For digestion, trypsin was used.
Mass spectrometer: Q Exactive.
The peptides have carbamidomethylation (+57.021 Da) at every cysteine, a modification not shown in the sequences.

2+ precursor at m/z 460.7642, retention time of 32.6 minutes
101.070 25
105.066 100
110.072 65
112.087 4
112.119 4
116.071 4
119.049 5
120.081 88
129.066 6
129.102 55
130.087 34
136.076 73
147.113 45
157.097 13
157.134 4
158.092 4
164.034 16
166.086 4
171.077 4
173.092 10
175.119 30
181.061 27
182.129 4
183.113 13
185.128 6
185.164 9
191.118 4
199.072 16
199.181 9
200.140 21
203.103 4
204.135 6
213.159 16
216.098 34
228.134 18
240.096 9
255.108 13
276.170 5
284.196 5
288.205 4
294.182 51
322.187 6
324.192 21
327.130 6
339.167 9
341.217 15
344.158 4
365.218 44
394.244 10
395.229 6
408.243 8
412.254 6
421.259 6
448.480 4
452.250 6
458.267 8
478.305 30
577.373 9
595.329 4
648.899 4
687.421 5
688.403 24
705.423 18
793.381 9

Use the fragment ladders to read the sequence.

The uncharged mass of the precursor at m/z 460.7642 (2+) is 919.514 Da.

y ladder (C-terminus first), start = water + proton (19.018):
y1 147.113: +128.095 = K
y2 294.182: +147.069 = F
y3 365.218: +71.036 = A
y4 478.305: +113.087 = L/I
y5 577.373: +99.068 = V
y6 705.423: +128.050 = Q
Remaining mass between the last y ion and MH+: 215.10 = a gap (could be N + T, or Q + S, in either order)

For the b series, read from the N-terminus and start from a proton (1.007):
b2 216.098: +215.091 = a gap (could be N + T, or Q + S, in either order)
b3 344.158: +128.060 = Q

That gives (215.091 Da)QVLAFK; these steps do not settle the rest. L = Leu or Ile.

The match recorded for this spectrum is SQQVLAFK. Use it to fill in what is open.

215.091: SQ, 215.091 by calculation
Peptide mass: 919.513 Da (calculated).

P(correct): 0.99
Ion assignments:
101.070: Q immonium
120.081: F immonium
129.102: y1-H2O
130.087: y1-NH3
147.113: y1
199.072: b2-NH3
216.098: b2
276.170: y2-H2O
284.196: VLA internal
294.182: y2
327.130: b3-NH3
341.217: QVL internal
344.158: b3
365.218: y3
412.254: QVLA internal
452.250: precursor-NH3++
478.305: y4
577.373: y5
688.403: y6-NH3
705.423: y6